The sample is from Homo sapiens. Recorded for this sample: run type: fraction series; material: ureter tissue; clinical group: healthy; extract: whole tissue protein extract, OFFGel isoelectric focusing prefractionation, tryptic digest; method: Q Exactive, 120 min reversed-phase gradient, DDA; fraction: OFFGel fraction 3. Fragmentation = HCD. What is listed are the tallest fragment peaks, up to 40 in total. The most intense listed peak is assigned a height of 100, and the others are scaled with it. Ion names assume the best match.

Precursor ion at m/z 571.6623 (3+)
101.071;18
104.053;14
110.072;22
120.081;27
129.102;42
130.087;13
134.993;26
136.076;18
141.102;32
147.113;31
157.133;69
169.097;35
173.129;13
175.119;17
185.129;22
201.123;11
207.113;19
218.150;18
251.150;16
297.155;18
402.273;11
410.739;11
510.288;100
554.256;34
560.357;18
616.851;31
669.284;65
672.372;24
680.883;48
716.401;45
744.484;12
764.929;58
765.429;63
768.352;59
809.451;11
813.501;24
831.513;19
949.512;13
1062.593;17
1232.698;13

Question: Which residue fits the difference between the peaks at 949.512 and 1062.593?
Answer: The gap comes to 113.081. The residue that fits is leucine or isoleucine (L/I), residue mass 113.084.

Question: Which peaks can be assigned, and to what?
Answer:
- 101.071: Q immonium
- 120.081: F immonium
- 129.102: y1-H2O
- 130.087: y1-NH3
- 147.113: y1
- 157.133: a2
- 185.129: b2
- 201.123: y2-NH3
- 218.150: y2
- 297.155: internal PAQ
- 402.273: y4
- 410.739: y7++
- 510.288: y14+++
- 616.851: y11++
- 672.372: y12-NH3++
- 680.883: y12++
- 716.401: y13++
- 764.929: y14++
- 765.429: y14++ isotope
- 949.512: y8
- 1062.593: y9
- 1232.698: y11

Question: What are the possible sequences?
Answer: ALPAQGLIEFRDALAK
Estimated confidence: high
Other candidates: none